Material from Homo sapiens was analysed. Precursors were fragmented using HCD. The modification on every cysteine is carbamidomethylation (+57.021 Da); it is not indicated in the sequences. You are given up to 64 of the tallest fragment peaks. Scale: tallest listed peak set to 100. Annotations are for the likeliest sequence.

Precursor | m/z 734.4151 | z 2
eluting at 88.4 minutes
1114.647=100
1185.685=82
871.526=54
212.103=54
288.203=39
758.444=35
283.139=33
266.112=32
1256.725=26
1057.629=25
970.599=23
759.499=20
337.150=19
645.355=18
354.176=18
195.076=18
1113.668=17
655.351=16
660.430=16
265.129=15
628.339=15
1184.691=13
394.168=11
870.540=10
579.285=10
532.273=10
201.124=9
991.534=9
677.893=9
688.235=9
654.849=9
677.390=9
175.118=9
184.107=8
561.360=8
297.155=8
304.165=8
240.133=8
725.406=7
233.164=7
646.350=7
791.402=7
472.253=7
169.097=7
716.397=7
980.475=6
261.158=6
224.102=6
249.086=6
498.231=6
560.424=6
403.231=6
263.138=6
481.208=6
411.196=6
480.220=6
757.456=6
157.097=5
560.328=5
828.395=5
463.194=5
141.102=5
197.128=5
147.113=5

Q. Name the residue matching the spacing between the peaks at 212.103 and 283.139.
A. It works out to 71.036, which fits alanine (A) (residue mass 71.037).

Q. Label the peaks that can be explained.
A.
mz,ion
175.118,y1
288.203,y2
403.231,y3
532.273,y4
645.355,y5
758.444,y6
871.526,y7
970.599,y8
1057.629,y9
1114.647,y10
1185.685,y11
1256.725,y12
677.390,y13 2+
212.103,b2
283.139,b3
354.176,b4
411.196,b5
498.231,b6
628.339,y5-NH3
195.076,b2-NH3
265.129,b3-H2O
266.112,b3-NH3
337.150,b4-NH3
394.168,b5-NH3
480.220,b6-H2O
481.208,b6-NH3
579.285,b7-H2O
184.107,a2
725.406,precursor-H2O 2+
141.102,int(PA-CO)
169.097,int(PA)
240.133,int(PAA)
297.155,int(PAAG)
677.893,y13 2+ isotope

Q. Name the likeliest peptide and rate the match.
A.
1. NPAAGSVILLEN(deam)LR (confidence 99%)

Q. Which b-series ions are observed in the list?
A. b2, b3, b4, b5 and b6.

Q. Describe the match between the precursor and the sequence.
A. The m/z calculates to 734.4119, so the error is +4.3 ppm.

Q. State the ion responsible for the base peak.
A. The signal at m/z 1114.647 is annotated y10: the last 10 residues (GSVILLENLR), charge 1+.